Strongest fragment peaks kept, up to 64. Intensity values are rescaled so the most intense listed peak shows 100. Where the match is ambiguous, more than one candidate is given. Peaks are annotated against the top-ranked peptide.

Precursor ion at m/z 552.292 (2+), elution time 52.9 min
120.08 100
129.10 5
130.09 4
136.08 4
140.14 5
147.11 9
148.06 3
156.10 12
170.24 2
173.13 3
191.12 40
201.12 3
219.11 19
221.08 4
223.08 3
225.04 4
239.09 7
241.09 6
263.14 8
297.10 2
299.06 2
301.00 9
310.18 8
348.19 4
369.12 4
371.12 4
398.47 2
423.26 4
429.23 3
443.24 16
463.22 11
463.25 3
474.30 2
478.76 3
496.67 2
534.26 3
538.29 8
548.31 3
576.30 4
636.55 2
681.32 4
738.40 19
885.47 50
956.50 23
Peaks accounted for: 120.08: F immonium, 129.10: y1-H2O, 130.09: y1-NH3, 136.08: Y immonium, 147.11: y1, 191.12: a2, 219.11: b2, 310.18: y2, 348.19: internal FK[Lactyl], 423.26: y3, 429.23: internal K[Lactyl]DI, 443.24: y6++, 463.22: internal FK[Lactyl]D, 478.76: y7++, 534.26: internal AFK[Lactyl]D, 538.29: y4, 576.30: internal FK[Lactyl]DI, 681.32: b5, 738.40: y5, 885.47: y6, 956.50: y7
Top candidate: FAFK[Lactyl]DIYK
Estimated confidence: 90%
Formula: C55H78N10O14
Backbone bonds with an ion: 7 of 7
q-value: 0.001
Precursor neutral mass: 1102.569 Da
Termini: one end was not made by the enzyme

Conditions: Sample from Frankliniella sp. BIOUG14947-G11. Experimental condition: material: whole insect; extract: anti-lactyllysine immunoaffinity enrichment. Enzyme: trypsin. The instrument in this experiment was Q Exactive HF; ions were fragmented by HCD.